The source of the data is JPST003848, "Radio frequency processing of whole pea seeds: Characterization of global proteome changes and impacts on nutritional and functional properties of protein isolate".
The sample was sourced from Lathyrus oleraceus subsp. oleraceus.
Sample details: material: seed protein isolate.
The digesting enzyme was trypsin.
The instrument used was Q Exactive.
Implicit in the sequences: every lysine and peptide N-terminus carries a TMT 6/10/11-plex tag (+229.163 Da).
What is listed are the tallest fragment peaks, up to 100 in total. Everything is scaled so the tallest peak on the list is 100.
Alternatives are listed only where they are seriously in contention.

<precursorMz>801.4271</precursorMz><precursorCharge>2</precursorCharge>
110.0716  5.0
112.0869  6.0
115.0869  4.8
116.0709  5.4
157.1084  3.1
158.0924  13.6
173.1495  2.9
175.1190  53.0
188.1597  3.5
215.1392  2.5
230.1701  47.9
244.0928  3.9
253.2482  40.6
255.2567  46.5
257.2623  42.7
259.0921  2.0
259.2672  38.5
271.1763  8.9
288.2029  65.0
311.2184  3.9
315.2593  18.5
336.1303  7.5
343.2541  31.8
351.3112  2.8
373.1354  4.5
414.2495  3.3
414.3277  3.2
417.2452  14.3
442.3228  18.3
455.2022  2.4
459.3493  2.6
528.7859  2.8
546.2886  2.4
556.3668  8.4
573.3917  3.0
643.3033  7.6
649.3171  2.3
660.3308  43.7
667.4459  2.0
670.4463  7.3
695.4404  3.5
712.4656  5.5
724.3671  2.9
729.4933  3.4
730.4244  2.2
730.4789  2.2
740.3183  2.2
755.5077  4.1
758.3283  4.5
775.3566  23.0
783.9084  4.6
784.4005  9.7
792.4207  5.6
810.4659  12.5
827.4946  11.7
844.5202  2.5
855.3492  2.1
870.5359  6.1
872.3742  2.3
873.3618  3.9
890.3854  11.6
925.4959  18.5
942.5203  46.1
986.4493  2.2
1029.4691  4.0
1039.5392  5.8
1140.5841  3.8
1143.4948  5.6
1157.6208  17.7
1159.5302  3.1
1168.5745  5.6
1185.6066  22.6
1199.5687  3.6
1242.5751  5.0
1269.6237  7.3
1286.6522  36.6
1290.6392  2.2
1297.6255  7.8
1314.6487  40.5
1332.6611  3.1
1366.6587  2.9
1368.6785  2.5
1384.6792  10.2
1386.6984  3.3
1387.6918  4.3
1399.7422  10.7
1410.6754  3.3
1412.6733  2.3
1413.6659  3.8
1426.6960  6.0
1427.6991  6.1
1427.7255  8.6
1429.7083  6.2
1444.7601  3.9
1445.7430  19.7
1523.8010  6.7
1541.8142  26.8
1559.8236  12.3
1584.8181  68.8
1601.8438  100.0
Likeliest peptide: LVNRDDNEELR (99%)
Molecular formula: C63[13C]4H113N20[15N]O24; Calculated monoisotopic mass: 1600.8372 Da; Cleavages seen: 10 of 10; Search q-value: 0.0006; Precursor neutral mass: 1600.840 Da; Specificity: one end was not made by the enzyme
Fragment assignments:
mz,ion
1601.84,parent
288.20,y2
175.12,y1
230.17,whole tag
942.52,b6
660.33,y5
1314.65,b9
1286.65,a9
343.25,b1
775.36,y6
1185.61,b8
315.26,a1
925.50,b6-NH3
442.32,b2
417.25,y3
158.09,y1-NH3
810.47,b5-NH3
827.49,b5
890.39,y7
1399.74,a10
271.18,y2-NH3
1427.73,b10
556.37,b3
1297.63,b9-NH3
643.30,y5-NH3
112.09,imm R-NH3
1039.54,b7-NH3
1143.49,y9-NH3
1168.57,b8-NH3
792.42,parent-H2O^2
712.47,b4
1242.58,y10-NH3
758.33,y6-NH3
373.14,internal NEE
244.09,internal NE
873.36,y7-NH3
695.44,b4-NH3
414.25,b5^2
414.33,a2
157.11,y1-H2O
528.79,b7^2
546.29,y4
649.32,b9-NH3^2
872.37,y7-H2O
259.09,internal EE